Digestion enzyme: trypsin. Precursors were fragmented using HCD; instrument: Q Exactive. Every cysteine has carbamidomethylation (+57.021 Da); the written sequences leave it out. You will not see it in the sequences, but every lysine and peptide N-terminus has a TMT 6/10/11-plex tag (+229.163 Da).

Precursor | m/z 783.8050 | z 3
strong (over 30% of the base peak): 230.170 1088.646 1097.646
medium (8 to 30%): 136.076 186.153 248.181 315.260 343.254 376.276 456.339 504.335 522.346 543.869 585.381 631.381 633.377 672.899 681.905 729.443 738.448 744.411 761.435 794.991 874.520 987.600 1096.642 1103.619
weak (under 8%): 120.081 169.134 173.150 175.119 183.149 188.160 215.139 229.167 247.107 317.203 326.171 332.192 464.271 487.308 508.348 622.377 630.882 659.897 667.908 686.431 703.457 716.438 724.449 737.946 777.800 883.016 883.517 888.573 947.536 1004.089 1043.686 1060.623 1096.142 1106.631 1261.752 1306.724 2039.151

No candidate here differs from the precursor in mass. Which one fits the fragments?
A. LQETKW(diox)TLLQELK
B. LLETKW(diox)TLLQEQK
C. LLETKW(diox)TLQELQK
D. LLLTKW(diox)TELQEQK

LLETKW(diox)TLLQEQK, listed as B.

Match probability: 0.90
Peak annotations: 215.139 -> int(TL), 230.170 -> tag ion, 315.260 -> a1, 343.254 -> b1, 376.276 -> y1, 456.339 -> b2, 487.308 -> y2-NH3, 504.335 -> y2, 522.346 -> b5(2+), 585.381 -> b3, 622.377 -> b6-H2O(2+), 631.381 -> b6(2+), 633.377 -> y3, 672.899 -> b7-H2O(2+), 681.905 -> b7(2+), 686.431 -> b4, 729.443 -> b8-H2O(2+), 738.448 -> b8(2+), 744.411 -> y4-NH3, 761.435 -> y4, 777.800 -> precursor-H2O(3+), 794.991 -> b9(2+), 874.520 -> y5, 883.016 -> y10(2+), 883.517 -> y10(2+) M+1, 947.536 -> y11(2+), 987.600 -> y6, 1004.089 -> y12(2+), 1043.686 -> b5, 1088.646 -> y7, 1261.752 -> b6, 1306.724 -> y8